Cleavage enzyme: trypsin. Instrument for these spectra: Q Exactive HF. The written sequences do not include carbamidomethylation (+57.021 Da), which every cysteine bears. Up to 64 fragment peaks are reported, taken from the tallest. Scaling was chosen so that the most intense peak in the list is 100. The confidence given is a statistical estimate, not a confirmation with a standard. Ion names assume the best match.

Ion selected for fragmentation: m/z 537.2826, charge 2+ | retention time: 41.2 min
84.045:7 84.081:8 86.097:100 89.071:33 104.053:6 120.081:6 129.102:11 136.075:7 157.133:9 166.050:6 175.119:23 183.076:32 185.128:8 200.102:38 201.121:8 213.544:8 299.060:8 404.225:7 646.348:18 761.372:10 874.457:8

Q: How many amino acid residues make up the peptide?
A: The peptide has 10 residues.

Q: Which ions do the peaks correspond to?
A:
y1 175.12
y4 404.23
y6 646.35
y7 761.37
y8 874.46
b2 200.10
b2-NH3 183.08
Imm-E-H2O 84.05
Imm-L/I 86.10

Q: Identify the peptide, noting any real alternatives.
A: AQLDELGATR [firm, 99%]